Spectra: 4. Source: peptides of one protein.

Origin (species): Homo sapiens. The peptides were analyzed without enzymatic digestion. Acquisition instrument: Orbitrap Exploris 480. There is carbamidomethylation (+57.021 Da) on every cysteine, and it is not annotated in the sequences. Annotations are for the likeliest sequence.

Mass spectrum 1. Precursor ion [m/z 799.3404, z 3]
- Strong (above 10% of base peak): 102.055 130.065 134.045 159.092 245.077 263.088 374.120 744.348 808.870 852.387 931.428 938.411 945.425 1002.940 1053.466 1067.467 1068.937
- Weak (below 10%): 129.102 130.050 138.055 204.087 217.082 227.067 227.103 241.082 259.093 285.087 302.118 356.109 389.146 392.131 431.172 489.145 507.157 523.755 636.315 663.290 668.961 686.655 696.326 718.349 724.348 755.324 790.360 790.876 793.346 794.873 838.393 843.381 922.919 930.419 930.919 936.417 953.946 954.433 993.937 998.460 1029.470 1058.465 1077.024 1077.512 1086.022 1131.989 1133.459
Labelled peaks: y1 at 134.045; y2 at 263.088; y3 at 392.131; y4 at 507.157; b7 at 793.346; b9^2 at 523.755; b11^2 at 636.315; b13^2 at 744.348; b14^2 at 808.870; b15^2 at 852.387; b16^2 at 945.425; b17^2 at 1002.940; b18^2 at 1067.467; b19^2 at 1131.989; y2-H2O at 245.077; y3-H2O at 374.120; y4-H2O at 489.145; b9-NH3 at 1029.470; b15-H2O^2 at 843.381; b16-H2O^2 at 936.417; b17-H2O^2 at 993.937; b18-H2O^2 at 1058.465; internal-SE at 217.082; internal-EE-H2O at 241.082; internal-EE at 259.093; internal-SWD at 389.146; imm(E) at 102.055; imm(W) at 159.092
Matches:
1. GSEEYRAPRPQSEESWDEED: near certain

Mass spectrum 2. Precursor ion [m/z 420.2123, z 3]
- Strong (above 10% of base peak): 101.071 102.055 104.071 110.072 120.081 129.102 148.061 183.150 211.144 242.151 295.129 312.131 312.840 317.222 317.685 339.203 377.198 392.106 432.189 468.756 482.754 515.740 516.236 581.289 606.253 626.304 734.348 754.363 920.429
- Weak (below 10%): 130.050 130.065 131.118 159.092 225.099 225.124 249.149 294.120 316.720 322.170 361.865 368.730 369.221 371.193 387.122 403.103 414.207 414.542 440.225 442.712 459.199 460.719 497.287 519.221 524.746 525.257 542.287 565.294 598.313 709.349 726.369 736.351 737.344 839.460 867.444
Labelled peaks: y1 at 148.061; y2 at 295.129; y3 at 432.189; y4 at 519.221; y5 at 606.253; y6 at 734.348; y7 at 920.429; y7^2 at 460.719; y8^2 at 524.746; y9^2 at 581.289; b2 at 211.144; b3 at 339.203; b8^2 at 482.754; y1-H2O at 130.050; y8-H2O^2 at 515.740; y8-NH3^2 at 516.236; a2 at 183.150; prec-H2O^3 at 414.207; prec-NH3^3 at 414.542; internal-SH at 225.099; internal-LQ at 242.151; internal-SSH-H2O at 294.120; internal-SSH at 312.131; internal-KSSH at 440.225; internal-SSHF at 459.199; imm(Q) at 101.071; imm(E) at 102.055; imm(H) at 110.072; imm(F) at 120.081; imm(W) at 159.092
Matches:
1. PLQWKSSHFE: near certain

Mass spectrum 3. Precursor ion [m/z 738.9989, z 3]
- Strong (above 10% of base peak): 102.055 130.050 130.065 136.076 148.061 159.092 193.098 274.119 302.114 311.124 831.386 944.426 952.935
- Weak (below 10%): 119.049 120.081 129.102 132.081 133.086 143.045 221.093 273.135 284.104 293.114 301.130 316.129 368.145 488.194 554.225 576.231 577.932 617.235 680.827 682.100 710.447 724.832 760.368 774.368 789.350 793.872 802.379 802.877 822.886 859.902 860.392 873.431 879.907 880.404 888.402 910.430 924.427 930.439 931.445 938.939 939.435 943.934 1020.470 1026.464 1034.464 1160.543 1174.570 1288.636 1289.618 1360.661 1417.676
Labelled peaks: y1 at 148.061; y2 at 311.124; y3 at 368.145; y4 at 554.225; b2 at 302.114; b3 at 488.194; b4 at 617.235; b6 at 873.431; b11^2 at 724.832; b12^2 at 774.368; b13^2 at 831.386; b14^2 at 924.427; b15^2 at 952.935; b16^2 at 1034.464; y1-H2O at 130.050; y2-H2O at 293.114; b2-H2O at 284.104; b15-H2O^2 at 943.934; b15-NH3^2 at 944.426; a2 at 274.119; internal-GY-CO at 193.098; internal-GY at 221.093; internal-NW-CO at 273.135; internal-NW at 301.130; internal-WE at 316.129; internal-PFSED at 576.231; imm(E) at 102.055; imm(F) at 120.081; imm(Y) at 136.076; imm(W) at 159.092
Matches:
1. DWWEKKPFSEDVNWGYE: near certain

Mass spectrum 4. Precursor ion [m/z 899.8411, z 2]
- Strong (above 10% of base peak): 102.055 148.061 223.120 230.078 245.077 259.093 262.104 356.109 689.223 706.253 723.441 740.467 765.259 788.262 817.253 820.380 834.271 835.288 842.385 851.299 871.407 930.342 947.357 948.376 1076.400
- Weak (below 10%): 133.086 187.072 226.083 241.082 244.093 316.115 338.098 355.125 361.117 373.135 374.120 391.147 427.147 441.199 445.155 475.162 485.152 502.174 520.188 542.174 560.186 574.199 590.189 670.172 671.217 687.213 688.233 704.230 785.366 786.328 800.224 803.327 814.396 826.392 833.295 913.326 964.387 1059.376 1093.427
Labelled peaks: y1 at 148.061; y2 at 262.104; y3 at 391.147; y4 at 520.188; y6 at 706.253; y7 at 835.288; y8 at 948.376; b2 at 230.078; b3 at 361.117; b4 at 475.162; b5 at 590.189; b6 at 704.230; b7 at 851.299; b8 at 964.387; b9 at 1093.427; y2-H2O at 244.093; y2-NH3 at 245.077; y3-H2O at 373.135; y3-NH3 at 374.120; y4-H2O at 502.174; y6-NH3 at 689.223; b7-H2O at 833.295; b7-NH3 at 834.271; b8-NH3 at 947.357; b9-NH3 at 1076.400; internal-EG at 187.072; internal-EE-H2O at 241.082; internal-EE at 259.093; internal-EGE at 316.115; internal-EGEE at 445.155; imm(E) at 102.055
Matches:
1. DNMNDNFLEGEEENE: near certain

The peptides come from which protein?
Secretogranin-1 (CHGB, P05060).

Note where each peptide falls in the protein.
GSEEYRAPRPQSEESWDEED (366-385), PLQWKSSHFE (528-537), DNMNDNFLEGEEENE (540-554), DWWEKKPFSEDVNWGYE (569-585).

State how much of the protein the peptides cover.
Coverage by residue: 62 of 677 (9%).